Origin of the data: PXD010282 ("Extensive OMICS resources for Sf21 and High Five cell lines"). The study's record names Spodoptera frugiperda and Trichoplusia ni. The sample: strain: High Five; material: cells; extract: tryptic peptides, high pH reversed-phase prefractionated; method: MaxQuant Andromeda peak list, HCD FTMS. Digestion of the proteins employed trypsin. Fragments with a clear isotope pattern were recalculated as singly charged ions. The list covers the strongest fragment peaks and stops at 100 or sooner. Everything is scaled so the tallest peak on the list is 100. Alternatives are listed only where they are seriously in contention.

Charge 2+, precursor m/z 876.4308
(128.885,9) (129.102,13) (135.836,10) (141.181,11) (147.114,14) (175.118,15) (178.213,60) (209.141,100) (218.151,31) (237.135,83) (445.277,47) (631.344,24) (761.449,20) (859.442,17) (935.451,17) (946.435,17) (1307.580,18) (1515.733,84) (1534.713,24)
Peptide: HVGDLGNIEADADGAVAK
Match confidence: 0.90
Formula: C73H118N22O28
Calculated mass: 1750.8486 Da
Error: -0.9 ppm
Matched intensity: 77%
Bond coverage: 7 of 17
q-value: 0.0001
Observed mass: 1750.847 Da
Order taken from the database: H1-V2, G3-I8, A10-D11, A12-D13, G14-V16
What each peak is: 129.102 is y1-18 | 147.114 is y1 | 209.141 is a2 | 218.151 is y2 | 237.135 is b2 | 445.277 is y5 | 631.344 is y7 | 935.451 is b9 | 946.435 is y10 | 1307.580 is b13 | 1515.733 is y16 | 1534.713 is b16